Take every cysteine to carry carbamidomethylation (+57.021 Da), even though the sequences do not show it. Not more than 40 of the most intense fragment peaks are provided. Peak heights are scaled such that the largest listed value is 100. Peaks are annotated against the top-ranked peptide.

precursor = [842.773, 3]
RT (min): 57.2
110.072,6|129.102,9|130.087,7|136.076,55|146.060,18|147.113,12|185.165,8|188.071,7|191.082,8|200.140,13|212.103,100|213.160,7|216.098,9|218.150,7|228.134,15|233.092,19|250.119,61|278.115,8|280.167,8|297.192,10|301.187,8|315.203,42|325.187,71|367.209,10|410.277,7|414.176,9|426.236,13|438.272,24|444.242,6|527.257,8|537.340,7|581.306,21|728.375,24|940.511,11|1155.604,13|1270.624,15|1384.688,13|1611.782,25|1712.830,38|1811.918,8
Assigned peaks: 212.103 = internal PN | 325.187 = internal PNI | 250.119 = a(2) | 136.076 = immonium Y | 315.203 = y(3) | 1712.830 = y(16) | 1611.782 = y(15) | 438.272 = internal PNIL | 728.375 = y(6) | 581.306 = y(5) | 228.134 = internal NI | 1270.624 = y(11) | 1155.604 = y(10) | 426.236 = y(4)-H2O | 200.140 = y(2)-H2O | 1384.688 = y(12) | 147.113 = y(1) | 940.511 = y(8) | 297.192 = y(3)-H2O | 216.098 = internal SQ | 414.176 = internal FHE | 129.102 = y(1)-H2O | 185.165 = internal LV-CO | 527.257 = internal LFHE | 1811.918 = y(17) | 278.115 = b(2) | 213.160 = internal LV | 130.087 = y(1)-NH3 | 218.150 = y(2) | 537.340 = internal PNILV | 110.072 = immonium H | 444.242 = y(4)
Ranked matches:
1. NYPNILVTGGINDSQVLFHEPAK (prob. 99%)
Formula: C114H176N30O35 | Calculated mass: 2525.2914 Da | Explained intensity: 89% | Source protein: Protease 2 (ptrB, S5ZKZ4) | Precursor neutral mass: 2525.297 Da | Order taken from the database: N1-Y2, P3-L6, G9-I11, S14-Q15, V16-L17

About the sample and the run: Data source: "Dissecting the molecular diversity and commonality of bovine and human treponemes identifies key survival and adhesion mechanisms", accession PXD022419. Experimental condition: organism: Treponema pedis; material: cell pellet. The proteins underwent trypsin digestion. Acquisition was done on Q Exactive.